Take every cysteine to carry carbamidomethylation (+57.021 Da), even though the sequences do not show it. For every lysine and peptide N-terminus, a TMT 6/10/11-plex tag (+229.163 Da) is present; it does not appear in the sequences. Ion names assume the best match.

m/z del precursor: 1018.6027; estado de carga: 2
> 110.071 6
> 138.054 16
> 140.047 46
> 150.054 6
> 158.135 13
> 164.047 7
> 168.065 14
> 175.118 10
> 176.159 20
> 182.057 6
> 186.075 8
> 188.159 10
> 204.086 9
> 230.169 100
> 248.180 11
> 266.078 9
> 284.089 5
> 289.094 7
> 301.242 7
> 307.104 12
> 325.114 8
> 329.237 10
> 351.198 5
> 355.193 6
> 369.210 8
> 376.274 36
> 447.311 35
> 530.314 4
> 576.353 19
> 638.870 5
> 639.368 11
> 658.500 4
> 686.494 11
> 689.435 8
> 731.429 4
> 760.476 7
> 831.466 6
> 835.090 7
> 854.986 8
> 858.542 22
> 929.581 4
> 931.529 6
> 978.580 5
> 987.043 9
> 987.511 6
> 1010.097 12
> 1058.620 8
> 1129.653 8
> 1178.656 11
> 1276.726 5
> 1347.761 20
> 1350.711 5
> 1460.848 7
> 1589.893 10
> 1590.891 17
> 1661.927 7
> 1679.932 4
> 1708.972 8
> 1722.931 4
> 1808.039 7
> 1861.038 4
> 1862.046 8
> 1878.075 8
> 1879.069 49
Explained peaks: y1 (376.274); y2 (447.311); y3 (576.353); y4 (689.435); y5 (760.476); y7 (978.580); y9 (1178.656); y11 (1350.711); b1 (329.237); b2 (686.494); b4 (858.542); b5 (929.581); b6 (1058.620); b7 (1129.653); b8 (1276.726); b8^2 (638.870); b9 (1347.761); b10 (1460.848); b11 (1589.893); a1 (301.242); a2 (658.500); int(KGD) (530.314); whole tag (230.169); b11+i (1590.891)
Putative peptide: VKGDAEAFAIEAK
Confidence: high
PTMs: only the fixed ones | Molecular formula: C84[13C]12H157N18[15N]3O26 | Intensity explained: 48% | Bonds covered: 11 of 12 | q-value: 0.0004 | Source protein: Band 7 domain-containing protein (NEMVEDRAFT_v1g160746, A7RMZ4) | Protein positions: 320-332 | Observed mass: 2035.191 Da

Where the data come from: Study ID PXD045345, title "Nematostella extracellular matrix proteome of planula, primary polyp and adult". Derived from Nematostella vectensis. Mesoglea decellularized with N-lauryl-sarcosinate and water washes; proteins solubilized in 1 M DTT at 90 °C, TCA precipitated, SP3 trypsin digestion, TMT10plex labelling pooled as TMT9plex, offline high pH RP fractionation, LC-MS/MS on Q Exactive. The sample: material: decellularized mesoglea (extracellular matrix). The enzyme used for digestion was trypsin. Source instrument: Q Exactive.